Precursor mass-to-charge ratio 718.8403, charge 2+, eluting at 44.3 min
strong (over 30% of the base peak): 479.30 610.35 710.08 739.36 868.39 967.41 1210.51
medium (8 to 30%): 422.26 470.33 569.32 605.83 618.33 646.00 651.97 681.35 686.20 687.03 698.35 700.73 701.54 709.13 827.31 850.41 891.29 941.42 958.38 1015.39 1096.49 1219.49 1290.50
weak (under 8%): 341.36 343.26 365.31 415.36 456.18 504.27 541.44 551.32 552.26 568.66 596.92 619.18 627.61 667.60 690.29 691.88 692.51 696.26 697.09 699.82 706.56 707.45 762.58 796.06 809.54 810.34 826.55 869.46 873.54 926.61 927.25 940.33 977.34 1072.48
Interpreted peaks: {"365.31": "y3", "422.26": "y4", "479.30": "y5", "610.35": "y6", "739.36": "y7", "868.39": "y8", "967.41": "y9", "1096.49": "y10", "1210.51": "y11", "605.83": "y11^2", "341.36": "b3", "470.33": "b4", "569.32": "b5", "698.35": "b6", "827.31": "b7", "958.38": "b8", "1015.39": "b9", "1072.48": "b10", "1219.49": "b11", "1290.50": "b12", "850.41": "y8-H2O", "551.32": "b5-H2O", "552.26": "b5-NH3", "681.35": "b6-NH3", "809.54": "b7-H2O", "810.34": "b7-NH3", "940.33": "b8-H2O", "941.42": "b8-NH3", "541.44": "a5", "710.08": "precursor-H2O^2", "869.46": "y8 13C"}
Best candidate: LINEVEEMGGM[+15.9949]AK
Posterior probability: 99%
Chemical formula: C59H101N15O22S2
Theoretical neutral mass: 1435.6687 Da
Precursor error: -1.8 ppm
Measured neutral mass: 1435.666 Da
Stretches of unproven order: none

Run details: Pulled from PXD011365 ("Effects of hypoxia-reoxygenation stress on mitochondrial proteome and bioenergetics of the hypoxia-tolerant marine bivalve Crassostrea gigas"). Source species: Magallana gigas. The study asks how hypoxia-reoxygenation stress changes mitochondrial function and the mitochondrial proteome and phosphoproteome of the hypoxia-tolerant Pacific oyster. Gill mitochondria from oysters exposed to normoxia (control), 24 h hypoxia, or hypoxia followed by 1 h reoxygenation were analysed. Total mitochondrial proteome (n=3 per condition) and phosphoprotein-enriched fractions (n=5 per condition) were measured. Experimental condition: material: gill mitochondria. The digesting enzyme was trypsin. Peptides were fragmented with CID. Expect fragment mass errors of up to 0.5 m/z.